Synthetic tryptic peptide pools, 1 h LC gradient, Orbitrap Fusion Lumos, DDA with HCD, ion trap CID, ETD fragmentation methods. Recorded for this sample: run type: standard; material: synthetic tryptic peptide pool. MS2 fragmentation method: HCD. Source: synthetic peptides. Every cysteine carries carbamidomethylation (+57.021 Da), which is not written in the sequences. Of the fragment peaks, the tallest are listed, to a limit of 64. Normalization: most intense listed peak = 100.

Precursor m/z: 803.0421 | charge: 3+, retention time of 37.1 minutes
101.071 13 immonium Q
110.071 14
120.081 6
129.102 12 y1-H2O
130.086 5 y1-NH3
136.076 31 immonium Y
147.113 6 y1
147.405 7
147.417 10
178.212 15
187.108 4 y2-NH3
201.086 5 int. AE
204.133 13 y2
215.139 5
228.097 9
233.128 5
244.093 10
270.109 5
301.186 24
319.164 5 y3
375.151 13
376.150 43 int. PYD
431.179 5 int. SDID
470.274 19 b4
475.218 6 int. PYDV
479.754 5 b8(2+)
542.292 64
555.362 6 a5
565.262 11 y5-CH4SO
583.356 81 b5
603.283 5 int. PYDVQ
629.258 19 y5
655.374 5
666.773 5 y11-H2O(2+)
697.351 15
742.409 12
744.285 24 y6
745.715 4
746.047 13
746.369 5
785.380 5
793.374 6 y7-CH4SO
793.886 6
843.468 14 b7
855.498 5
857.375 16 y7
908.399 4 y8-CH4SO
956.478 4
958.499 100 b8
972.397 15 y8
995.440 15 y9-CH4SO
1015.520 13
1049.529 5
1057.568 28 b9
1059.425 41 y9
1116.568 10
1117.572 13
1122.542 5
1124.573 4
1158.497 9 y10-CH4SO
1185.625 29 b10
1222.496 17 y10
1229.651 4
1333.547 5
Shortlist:
1. RLAEIPYDVQYSDIDYM[Oxidation]DGK | 99%
Modifications: oxidation on M17 | Chemical formula: C106H159N25O37S | Calculated mass: 2406.1049 Da | Mass error: -0.2 ppm | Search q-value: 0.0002 | Measured neutral mass: 2406.104 Da | Termini: one end was not made by the enzyme | Order not shown by the fragments: R1-E4, P6-Y7, Y16-M17